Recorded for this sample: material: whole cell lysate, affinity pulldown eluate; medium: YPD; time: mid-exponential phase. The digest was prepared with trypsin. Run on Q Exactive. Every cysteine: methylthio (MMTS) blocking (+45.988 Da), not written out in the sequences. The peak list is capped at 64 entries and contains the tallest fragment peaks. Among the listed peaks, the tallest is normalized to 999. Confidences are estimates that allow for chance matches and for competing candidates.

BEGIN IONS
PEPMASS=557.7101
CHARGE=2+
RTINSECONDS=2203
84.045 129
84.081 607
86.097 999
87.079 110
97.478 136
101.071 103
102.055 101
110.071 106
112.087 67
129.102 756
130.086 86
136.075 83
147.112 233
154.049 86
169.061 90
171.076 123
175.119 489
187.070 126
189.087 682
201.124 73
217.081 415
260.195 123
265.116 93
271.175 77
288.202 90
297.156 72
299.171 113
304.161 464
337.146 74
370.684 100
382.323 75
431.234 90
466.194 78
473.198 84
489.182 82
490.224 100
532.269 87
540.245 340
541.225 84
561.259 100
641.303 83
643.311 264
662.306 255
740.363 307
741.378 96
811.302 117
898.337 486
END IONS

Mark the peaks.
y1+ +R (175.119), y2+ +E (304.161), y4+ +AD (490.224), y5+ +A (561.259), y6+ +T (662.306), y7+ +C (811.302), y8+ +S (898.337), b2+ +SE (217.081), y4-NH3+ (473.198), a2+ (189.087), E-H2O immonium (84.045), E immonium (102.055), R-NH3 immonium (112.087)

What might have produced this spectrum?
SESCTAADER (confident, 99%)

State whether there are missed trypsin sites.
No missed cleavages.

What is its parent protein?
COPII coat assembly protein SEC16 (SEC16, P48415), residues 358 to 367.

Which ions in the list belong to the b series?
b2.